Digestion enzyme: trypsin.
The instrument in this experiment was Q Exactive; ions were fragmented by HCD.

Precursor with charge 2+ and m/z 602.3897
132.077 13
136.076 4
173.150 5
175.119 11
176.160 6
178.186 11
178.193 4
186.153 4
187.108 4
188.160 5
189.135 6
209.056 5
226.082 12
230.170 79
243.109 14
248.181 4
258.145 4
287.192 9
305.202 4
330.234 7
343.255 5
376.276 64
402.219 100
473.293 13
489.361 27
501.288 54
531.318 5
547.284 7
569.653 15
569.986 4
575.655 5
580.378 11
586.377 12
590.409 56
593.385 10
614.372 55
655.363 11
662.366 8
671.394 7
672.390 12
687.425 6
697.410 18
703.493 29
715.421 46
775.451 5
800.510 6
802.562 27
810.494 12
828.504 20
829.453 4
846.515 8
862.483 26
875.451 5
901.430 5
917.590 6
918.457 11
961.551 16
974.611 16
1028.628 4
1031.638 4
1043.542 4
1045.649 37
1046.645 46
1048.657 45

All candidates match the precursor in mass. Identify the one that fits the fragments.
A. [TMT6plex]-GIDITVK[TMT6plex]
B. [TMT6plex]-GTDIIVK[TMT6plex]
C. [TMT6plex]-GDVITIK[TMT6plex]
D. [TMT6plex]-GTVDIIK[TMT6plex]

C
Ion types: b and y; matched: 4 for A, 4 for B, 12 for C and 6 for D.

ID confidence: almost certain
Ion assignments: y1 at 376.276; y2 at 489.361; y3 at 590.409; y4 at 703.493; y5 at 802.562; y6 at 917.590; b1 at 287.192; b2 at 402.219; b3 at 501.288; b4 at 614.372; b5 at 715.421; b6 at 828.504; b5-H2O at 697.410; b6-H2O at 810.494; a3 at 473.293; a4 at 586.377; a5 at 687.425; a6 at 800.510; p-H2O^2 at 593.385; whole tag at 230.170